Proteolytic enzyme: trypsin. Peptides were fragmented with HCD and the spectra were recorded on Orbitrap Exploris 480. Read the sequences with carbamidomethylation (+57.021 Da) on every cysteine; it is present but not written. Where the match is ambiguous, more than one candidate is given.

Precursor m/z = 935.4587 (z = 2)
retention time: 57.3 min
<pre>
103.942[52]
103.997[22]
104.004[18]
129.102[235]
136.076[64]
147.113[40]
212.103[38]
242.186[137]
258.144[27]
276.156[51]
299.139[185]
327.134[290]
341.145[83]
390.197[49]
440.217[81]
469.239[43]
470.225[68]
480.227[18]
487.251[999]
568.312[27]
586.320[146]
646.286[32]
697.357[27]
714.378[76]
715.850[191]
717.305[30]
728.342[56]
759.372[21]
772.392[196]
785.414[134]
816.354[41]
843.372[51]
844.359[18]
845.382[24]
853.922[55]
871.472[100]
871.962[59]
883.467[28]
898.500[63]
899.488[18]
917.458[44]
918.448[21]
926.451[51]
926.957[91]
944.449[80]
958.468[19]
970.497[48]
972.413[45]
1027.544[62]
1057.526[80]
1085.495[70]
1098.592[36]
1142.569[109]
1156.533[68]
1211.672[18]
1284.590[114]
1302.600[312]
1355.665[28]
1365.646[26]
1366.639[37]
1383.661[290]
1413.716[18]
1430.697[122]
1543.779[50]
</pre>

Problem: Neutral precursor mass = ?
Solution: Applying (m/z − 1.00728) × 2 yields 1868.903 Da.

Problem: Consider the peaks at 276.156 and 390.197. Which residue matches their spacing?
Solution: The match is asparagine (N): gap 114.041, residue mass 114.043.

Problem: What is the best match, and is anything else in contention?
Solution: YYLKCDELAQVPNEK
Probability: 0.99

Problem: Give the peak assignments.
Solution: 129.102 (y1-H2O) | 136.076 (imm Y) | 147.113 (y1) | 212.103 (int. PN) | 242.186 (int. LK) | 258.144 (y2-H2O) | 276.156 (y2) | 299.139 (a2) | 327.134 (b2) | 341.145 (int. PNE) | 390.197 (y3) | 440.217 (b3) | 469.239 (y4-H2O) | 470.225 (y4-NH3) | 487.251 (y4) | 568.312 (b4) | 586.320 (y5) | 697.357 (y6-NH3) | 714.378 (y6) | 715.850 (y12²⁺) | 728.342 (b5) | 772.392 (y13²⁺) | 785.414 (y7) | 843.372 (b6) | 853.922 (y14²⁺) | 898.500 (y8) | 926.451 (parent-H2O²⁺) | 926.957 (parent-H2O²⁺+i) | 972.413 (b7) | 1027.544 (y9) | 1085.495 (b8) | 1142.569 (y10) | 1156.533 (b9) | 1284.590 (b10) | 1302.600 (y11) | 1355.665 (a11) | 1365.646 (b11-H2O) | 1366.639 (b11-NH3) | 1383.661 (b11) | 1430.697 (y12) | 1543.779 (y13)
Probable second peptide in the scan: LTNESDIKSPYVVSYR (2+), giving 883.467 (y7) | 970.497 (y8) | 1098.592 (y9) | 1211.672 (y10)